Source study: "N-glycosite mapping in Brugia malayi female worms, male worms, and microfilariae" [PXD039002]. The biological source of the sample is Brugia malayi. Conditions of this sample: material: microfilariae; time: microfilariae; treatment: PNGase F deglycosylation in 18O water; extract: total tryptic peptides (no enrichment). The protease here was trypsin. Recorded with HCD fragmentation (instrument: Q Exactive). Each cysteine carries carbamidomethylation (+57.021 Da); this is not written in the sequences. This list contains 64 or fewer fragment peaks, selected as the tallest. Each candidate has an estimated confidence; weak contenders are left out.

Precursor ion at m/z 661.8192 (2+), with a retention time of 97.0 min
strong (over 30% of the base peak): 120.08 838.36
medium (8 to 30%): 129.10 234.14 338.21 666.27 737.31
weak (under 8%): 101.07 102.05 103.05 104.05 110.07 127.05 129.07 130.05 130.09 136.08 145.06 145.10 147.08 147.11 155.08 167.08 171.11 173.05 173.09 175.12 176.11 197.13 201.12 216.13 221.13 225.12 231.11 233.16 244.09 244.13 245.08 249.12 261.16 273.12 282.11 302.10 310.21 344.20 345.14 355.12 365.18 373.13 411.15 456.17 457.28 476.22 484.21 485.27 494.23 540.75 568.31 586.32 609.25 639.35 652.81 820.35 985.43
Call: (-17.03)-QLLFTAGDEMSK, probability 0.99
Modified residues: cyclisation to pyroglutamate on the N-terminus | Matched intensity: 87% | Backbone bonds with an ion: 10 of 11 | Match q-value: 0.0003 | Protein match: Fructose-bisphosphate aldolase (bma-aldo-1, A0A0H5S7G0) | Organism: Brugia malayi
Ions assigned:
* 120.08 = imm(F)
* 838.36 = y(8)
* 737.31 = y(7)
* 666.27 = y(6)
* 234.14 = y(2)
* 338.21 = b(3)
* 129.10 = y(1)-H2O
* 365.18 = y(3)
* 568.31 = b(5)-H2O
* 147.11 = y(1)
* 231.11 = int FT-H2O
* 985.43 = y(9)
* 173.05 = int GD
* 302.10 = int GDE
* 244.09 = int AGD
* 249.12 = int FT
* 130.09 = y(1)-NH3
* 494.23 = y(4)
* 197.13 = a(2)
* 233.16 = int LF-CO
* 245.08 = int DE
* 310.21 = a(3)
* 586.32 = b(5)
* 102.05 = imm(E)
* 145.10 = int TA-CO
* 216.13 = y(2)-H2O
* 476.22 = y(4)-H2O
* 652.81 = precursor-H2O^2
* 221.13 = int FT-CO
* 155.08 = int TA-H2O
* 129.07 = int AG
* 173.09 = int TA
* 485.27 = b(4)
* 345.14 = int TAGD
* 373.13 = int AGDE
* 225.12 = b(2)
* 101.07 = imm(Q)
* 457.28 = a(4)
* 104.05 = imm(M)
* 261.16 = int LF
* 639.35 = b(6)-H2O
* 609.25 = y(5)
* 540.75 = y(10)-H2O^2
* 484.21 = y(9)-H2O^2
* 145.06 = int GD-CO
* 820.35 = y(8)-H2O